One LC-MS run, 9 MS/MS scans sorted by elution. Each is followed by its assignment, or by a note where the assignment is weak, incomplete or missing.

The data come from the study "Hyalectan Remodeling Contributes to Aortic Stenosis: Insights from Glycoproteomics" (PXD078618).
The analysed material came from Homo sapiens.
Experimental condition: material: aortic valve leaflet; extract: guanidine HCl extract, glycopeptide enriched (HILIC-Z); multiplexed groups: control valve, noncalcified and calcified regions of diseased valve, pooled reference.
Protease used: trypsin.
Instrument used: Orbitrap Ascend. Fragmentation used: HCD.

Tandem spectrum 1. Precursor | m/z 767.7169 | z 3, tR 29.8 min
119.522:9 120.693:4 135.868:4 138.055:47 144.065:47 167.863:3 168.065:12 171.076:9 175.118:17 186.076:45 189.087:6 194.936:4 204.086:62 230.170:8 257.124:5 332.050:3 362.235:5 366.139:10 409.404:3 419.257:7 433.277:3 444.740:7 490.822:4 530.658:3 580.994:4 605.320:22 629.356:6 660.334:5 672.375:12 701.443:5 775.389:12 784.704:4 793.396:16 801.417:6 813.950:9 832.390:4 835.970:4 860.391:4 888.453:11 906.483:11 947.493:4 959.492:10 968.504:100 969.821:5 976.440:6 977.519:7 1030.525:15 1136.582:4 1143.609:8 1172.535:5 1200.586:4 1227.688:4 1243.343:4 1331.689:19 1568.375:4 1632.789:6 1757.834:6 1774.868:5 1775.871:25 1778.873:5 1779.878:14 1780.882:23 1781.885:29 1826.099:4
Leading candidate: (+304.21)-GQDSTIAASEQQVAAR + O-linked sugar of composition HexNAc1Hex1 (+365.132 Da) (site open)
Estimated confidence: 90%
Precursor neutral mass: 2300.129 Da
Annotated peaks:
y(1)+	175.118
y(6)+	672.375
y(7)+	801.417
y(8)+	888.453
y(9)+	959.492
y(10)+	1030.525
y(11)+	1143.609
y(13)+	1331.689
b(1)+	362.235
b(3)+	605.320
b(5)+	793.396
b(6)+	906.483
b(7)+	977.519
b(5)-H2O+	775.389
HexNAc fragment	138.055
HexNAc fragment	144.065
HexNAc-2H2O	168.065
HexNAc-H2O	186.076
HexNAc	204.086
HexHexNAc	366.139
Y0++	968.504
int ST-H2O	171.076
int ST	189.087
int QQ	257.124

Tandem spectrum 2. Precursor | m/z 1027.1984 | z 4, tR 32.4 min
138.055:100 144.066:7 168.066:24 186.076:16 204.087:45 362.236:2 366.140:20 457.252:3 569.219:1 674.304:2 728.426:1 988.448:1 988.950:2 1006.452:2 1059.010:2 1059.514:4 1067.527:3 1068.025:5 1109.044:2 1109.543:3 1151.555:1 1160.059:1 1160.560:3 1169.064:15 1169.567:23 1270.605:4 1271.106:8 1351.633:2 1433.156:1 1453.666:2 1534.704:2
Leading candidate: no confident match
Precursor neutral mass: 4104.764 Da

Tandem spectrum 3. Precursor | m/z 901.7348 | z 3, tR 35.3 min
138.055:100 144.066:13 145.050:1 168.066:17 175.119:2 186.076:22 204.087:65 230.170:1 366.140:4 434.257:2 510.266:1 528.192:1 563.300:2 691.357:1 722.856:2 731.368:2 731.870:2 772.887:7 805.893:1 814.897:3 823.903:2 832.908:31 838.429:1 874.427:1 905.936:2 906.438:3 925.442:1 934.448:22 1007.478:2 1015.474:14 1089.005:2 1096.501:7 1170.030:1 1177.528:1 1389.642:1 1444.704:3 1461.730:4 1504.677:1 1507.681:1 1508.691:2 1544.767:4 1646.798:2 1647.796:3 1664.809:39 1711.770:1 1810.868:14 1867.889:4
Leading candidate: (+304.21)-EEQFN(+1241.45)STFR
Estimated confidence: 90%
Elemental formula: C106[13C]7H176N18[15N]2O55
Backbone bonds with an ion: 6 of 8
From protein: Immunoglobulin heavy constant gamma 2 (IGHG2, P01859)
Precursor neutral mass: 2702.183 Da
Order not fixed by the main ion series: S6-F8
Annotated peaks:
y(1)+	175.119
y(4)+	510.266
b(1)+	434.257
b(2)+	563.300
b(3)+	691.357
b(4)+	838.429
HexNAc fragment	138.055
HexNAc fragment	144.066
HexNAc-2H2O	168.066
HexNAc-H2O	186.076
HexNAc	204.087
HexHexNAc	366.140
Hex2HexNAc	528.192
Y0++	731.368
Y1++	832.908
Y1+Fuc++	905.936
Y2+Fuc++	1007.478
Y3++	1015.474
Y4++	1096.501
Y5++	1177.528
Y0+	1461.730
Y1+	1664.809
Y1+Fuc+	1810.868
Y2+	1867.889
Y0++ isotope	731.870
Y1+Fuc++ isotope	906.438

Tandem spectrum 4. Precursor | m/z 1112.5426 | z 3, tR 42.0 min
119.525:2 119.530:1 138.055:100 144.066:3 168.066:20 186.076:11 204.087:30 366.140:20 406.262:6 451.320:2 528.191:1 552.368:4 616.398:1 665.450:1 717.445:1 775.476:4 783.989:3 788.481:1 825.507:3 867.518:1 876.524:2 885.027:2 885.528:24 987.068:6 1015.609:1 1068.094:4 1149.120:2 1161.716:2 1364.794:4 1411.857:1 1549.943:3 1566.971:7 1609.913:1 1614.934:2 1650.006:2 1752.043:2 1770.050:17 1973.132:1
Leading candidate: (+304.21)-TPLTANITK(+304.21) with an N-glycan of about 1769 Da, composition not settled
Estimated confidence: 90%
Precursor neutral mass: 3334.606 Da
Annotated peaks:
y(1)+	451.320
y(2)+	552.368
y(3)+	665.450
y(8)+	1161.716
b(1)+	406.262
b(3)+	616.398
b(4)+	717.445
b(5)+	788.481
b(7)+	1015.609
HexNAc fragment	138.055
HexNAc fragment	144.066
HexNAc-2H2O	168.066
HexNAc-H2O	186.076
HexNAc	204.087
HexHexNAc	366.140
Hex2HexNAc	528.191
Y0++	783.989
Y1++	885.528
Y2++	987.068
Y3++	1068.094
Y4++	1149.120
Y0+	1566.971
Y1+	1770.050
Y2+	1973.132

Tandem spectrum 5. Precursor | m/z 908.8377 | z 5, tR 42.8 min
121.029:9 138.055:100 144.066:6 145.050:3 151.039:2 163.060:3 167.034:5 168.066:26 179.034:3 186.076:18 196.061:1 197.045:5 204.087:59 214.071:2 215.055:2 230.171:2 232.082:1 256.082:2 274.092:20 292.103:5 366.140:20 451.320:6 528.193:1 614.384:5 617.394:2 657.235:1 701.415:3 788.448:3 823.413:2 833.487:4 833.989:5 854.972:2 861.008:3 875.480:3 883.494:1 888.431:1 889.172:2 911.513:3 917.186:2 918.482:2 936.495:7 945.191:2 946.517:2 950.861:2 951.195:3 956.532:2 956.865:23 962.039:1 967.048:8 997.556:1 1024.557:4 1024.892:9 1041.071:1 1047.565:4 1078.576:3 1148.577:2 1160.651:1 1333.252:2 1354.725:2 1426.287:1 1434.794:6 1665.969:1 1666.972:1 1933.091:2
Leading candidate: (+304.21)-N(+1872.65)NSIPDK(+304.21)QITASSSYK(+304.21) as its M+2 isotope
Estimated confidence: 90%
Elemental formula: C169[13C]21H312N28[15N]6O90
Backbone bonds with an ion: 10 of 15
From protein: Lactadherin (MFGE8, Q08431)
Precursor neutral mass: 4539.152 Da (M+2 peak)
Order not fixed by the main ion series: N1-I4, P5-D6, K7-Q8
Annotated peaks:
y(1)+	451.320
y(2)+	614.384
y(3)+	701.415
y(4)+	788.448
y(5)+	875.480
y(6)+	946.517
y(7)+	1047.565
y(8)+	1160.651
y(10)++	861.008
y(12)+	1933.091
y(12)++	967.048
HexNAc fragment	138.055
HexNAc fragment	144.066
HexNAc-2H2O	168.066
HexNAc-H2O	186.076
HexNAc	204.087
NeuAc-H2O	274.092
NeuAc	292.103
HexHexNAc	366.140
Hex2HexNAc	528.193
HexHexNAcNeuAc	657.235
Y0+++	889.172
Y1+++	956.865
Y2+++	1024.557
Y3+++	1078.576
Y0++	1333.252
Y1++	1434.794
Y2+++ isotope	1024.892

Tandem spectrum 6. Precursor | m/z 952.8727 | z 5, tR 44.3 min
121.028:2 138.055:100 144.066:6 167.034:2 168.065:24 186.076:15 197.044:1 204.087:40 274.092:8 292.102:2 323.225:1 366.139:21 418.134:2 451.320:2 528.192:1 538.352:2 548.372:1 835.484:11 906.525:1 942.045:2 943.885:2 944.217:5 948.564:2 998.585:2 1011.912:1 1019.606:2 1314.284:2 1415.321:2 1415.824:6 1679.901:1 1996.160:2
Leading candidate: none found
Precursor neutral mass: 4759.327 Da

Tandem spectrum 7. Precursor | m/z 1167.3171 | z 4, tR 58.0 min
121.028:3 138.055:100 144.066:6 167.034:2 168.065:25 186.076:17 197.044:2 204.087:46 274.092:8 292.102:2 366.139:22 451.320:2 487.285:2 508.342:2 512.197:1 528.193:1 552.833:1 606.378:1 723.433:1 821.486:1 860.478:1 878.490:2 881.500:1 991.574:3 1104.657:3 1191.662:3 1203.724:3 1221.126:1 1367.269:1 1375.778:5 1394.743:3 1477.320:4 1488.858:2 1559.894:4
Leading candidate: no reliable match
Precursor neutral mass: 4665.239 Da

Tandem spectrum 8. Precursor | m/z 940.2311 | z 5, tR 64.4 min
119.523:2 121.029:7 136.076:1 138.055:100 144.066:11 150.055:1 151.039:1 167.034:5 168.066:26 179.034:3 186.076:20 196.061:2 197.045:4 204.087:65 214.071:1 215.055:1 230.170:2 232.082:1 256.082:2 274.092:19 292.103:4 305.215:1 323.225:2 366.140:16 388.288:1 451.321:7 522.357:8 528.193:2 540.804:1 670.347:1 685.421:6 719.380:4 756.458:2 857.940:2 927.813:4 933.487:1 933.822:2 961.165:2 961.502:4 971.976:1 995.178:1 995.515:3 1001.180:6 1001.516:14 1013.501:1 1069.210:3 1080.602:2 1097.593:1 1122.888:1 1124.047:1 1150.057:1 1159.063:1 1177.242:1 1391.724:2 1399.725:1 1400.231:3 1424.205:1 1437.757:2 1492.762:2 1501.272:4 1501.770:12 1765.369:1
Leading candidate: (+304.21)-YELRVDLEDFENNTAYAK(+304.21) carrying about 1899 Da of N-glycan of unsettled composition
Estimated confidence: 90%
Precursor neutral mass: 4696.119 Da
Annotated peaks:
y(1)+	451.321
y(2)+	522.357
y(3)+	685.421
y(4)+	756.458
b(6)+	1080.602
b(6)++	540.804
b(9)+	1437.757
b(9)++	719.380
HexNAc fragment	138.055
HexNAc fragment	144.066
HexNAc-2H2O	168.066
HexNAc-H2O	186.076
HexNAc	204.087
HexHexNAc	366.140
Hex2HexNAc	528.193
Y0+++	933.487
Y1+++	1001.180
Y3+++	1122.888
Y0++	1399.725
Y1++	1501.272
imm Y	136.076
cleaved tag	305.215
Y0+++ isotope	933.822
Y1+++ isotope	1001.516
Y0++ isotope	1400.231
Y1++ isotope	1501.770

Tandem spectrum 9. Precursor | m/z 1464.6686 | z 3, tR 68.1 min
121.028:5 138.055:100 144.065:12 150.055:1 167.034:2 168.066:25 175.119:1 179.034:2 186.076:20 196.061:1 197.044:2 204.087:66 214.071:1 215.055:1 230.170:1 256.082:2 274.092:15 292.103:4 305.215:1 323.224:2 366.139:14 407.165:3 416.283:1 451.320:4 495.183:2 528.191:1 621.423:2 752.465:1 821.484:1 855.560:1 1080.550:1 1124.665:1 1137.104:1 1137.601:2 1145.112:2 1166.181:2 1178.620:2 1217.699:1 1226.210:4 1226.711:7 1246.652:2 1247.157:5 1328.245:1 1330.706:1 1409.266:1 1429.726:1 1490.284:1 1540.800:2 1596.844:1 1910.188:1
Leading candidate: (+304.21)-TLLNASC(+57.02)DNMLMGIK(+304.21), glycosylated (about 2102 Da of glycan, composition uncertain), taking the precursor as the M+1 isotope peak
Estimated confidence: 90%
Precursor neutral mass: 4390.984 Da
Annotated peaks:
y(1)+	451.320
y(3)+	621.423
y(4)+	752.465
HexNAc fragment	138.055
HexNAc fragment	144.065
HexNAc-2H2O	168.066
HexNAc-H2O	186.076
HexNAc	204.087
HexHexNAc	366.139
Hex2HexNAc	528.191
Y0++	1145.112
Y1++	1246.652
cleaved tag	305.215
Y1++ isotope	1247.157